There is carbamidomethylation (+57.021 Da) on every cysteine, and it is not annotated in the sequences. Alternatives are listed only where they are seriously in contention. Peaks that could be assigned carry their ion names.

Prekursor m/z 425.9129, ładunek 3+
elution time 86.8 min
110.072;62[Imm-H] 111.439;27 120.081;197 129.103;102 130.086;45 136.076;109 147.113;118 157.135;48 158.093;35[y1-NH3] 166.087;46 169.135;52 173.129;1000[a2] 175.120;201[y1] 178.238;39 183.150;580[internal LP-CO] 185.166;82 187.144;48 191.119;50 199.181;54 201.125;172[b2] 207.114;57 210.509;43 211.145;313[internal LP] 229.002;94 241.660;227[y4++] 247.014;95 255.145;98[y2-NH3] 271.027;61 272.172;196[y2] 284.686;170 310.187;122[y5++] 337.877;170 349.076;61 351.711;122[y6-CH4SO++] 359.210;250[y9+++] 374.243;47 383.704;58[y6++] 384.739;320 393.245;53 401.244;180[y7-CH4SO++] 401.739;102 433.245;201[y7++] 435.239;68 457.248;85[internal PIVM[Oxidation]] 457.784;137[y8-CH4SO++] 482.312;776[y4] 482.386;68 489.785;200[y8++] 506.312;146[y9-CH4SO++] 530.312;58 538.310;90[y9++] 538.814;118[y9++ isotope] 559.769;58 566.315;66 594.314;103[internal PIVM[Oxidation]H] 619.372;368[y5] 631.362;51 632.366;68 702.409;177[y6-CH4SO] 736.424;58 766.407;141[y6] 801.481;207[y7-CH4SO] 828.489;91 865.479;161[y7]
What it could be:
#1 SLPIVM[Oxidation]HPLPR 0.99
Modifications: oxidation on M6; Chemical formula: C58H98N16O14S; Matched intensity: 69%; Backbone bonds with an ion: 8 of 10; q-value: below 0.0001; Protein: Multifunctional protein pyr-1 (pyr-1, Q18990); Position in protein: 2148-2158; Taxon: Caenorhabditis elegans; Measured neutral mass: 1274.717 Da

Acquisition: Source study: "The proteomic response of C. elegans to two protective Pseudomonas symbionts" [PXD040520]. Species: Caenorhabditis elegans. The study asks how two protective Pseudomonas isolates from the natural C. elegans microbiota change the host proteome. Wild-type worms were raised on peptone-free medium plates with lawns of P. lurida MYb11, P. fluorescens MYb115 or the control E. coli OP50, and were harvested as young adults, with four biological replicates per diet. Sample details: material: whole body; genotype: wild type; treatment: Pseudomonas lurida MYb11; time: 12 h post L4 (young adult); medium: peptone-free medium plates. Protein cleavage by trypsin. MS/MS on Orbitrap Fusion Lumos, fragmentation by HCD.